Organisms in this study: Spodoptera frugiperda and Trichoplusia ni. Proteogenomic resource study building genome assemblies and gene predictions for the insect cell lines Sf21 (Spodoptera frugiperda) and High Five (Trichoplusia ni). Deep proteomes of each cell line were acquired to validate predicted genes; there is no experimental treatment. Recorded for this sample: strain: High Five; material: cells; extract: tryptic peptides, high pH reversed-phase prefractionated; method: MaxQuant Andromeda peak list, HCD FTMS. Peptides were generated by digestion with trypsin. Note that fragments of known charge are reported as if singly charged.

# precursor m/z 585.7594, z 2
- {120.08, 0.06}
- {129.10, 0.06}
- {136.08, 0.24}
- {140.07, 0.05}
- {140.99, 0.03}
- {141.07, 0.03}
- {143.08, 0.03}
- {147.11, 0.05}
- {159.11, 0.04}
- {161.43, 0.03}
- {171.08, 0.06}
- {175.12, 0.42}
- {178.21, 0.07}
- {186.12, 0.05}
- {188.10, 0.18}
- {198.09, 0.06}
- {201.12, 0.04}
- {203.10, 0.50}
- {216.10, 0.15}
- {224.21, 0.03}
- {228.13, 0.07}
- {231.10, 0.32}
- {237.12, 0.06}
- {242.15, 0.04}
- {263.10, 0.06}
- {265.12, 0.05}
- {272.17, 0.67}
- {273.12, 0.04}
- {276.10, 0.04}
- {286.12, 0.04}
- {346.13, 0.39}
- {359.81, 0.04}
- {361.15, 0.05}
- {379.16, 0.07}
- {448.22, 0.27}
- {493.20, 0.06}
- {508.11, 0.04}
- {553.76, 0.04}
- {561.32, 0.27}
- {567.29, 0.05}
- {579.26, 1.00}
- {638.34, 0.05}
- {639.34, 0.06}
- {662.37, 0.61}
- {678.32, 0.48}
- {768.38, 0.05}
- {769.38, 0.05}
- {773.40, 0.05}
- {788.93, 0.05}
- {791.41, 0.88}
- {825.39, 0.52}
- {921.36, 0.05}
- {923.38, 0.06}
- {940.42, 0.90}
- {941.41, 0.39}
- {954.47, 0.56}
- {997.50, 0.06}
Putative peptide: TEDFVMSADR
P(correct): 0.99
Mods: none
Elemental formula: C48H75N13O19S
Calculated monoisotopic mass: 1169.5023 Da
Matched intensity: 47%
Backbone bonds with an ion: 6 of 9
Precursor neutral mass: 1169.504 Da
Identified fragments: y5 (579.26) | y8 (940.42) | y7 (825.39) | a2 (203.10) | y6 (678.32) | y1 (175.12) | b3 (346.13) | b2 (231.10) | y4 (448.22) | b4 (493.20) | imm F (120.08) | int DF (263.10) | y2-NH3 (273.12)